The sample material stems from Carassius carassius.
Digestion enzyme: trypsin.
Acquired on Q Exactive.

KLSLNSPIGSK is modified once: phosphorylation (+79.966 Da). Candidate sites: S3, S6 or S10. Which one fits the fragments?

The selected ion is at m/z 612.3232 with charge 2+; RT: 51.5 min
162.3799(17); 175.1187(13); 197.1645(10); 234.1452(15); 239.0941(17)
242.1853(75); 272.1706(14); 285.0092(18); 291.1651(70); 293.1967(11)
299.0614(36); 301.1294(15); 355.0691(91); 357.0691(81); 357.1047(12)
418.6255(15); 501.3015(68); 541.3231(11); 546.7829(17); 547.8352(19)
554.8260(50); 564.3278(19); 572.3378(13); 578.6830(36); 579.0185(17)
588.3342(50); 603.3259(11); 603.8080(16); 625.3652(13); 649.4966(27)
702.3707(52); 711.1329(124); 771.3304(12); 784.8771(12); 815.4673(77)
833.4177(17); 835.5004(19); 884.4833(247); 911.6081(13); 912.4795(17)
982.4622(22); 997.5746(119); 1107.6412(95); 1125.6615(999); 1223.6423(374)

S3 fits y6 at 588.3342, y7 at 702.3707 and y8 at 815.4673; the alternative, S6, fails to. What is seen for y3 at 291.1651, y5 at 501.3015 and y8 at 815.4673 fits S3 and does not fit S10. The modification is assigned to S3: KLS[Phospho]LNSPIGSK.

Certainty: 99%
Peak annotations:
y2: 234.15
y3: 291.17
y5: 501.30
y6: 588.33
y7: 702.37
y8: 815.47
y9: 982.46
b2: 242.19
y9-H3PO4: 884.48
y10-H3PO4: 997.57
b6-H3PO4: 625.37
b8-H3PO4: 835.50
precursor-H2O++: 603.33
precursor-NH3++: 603.81
precursor: 1223.64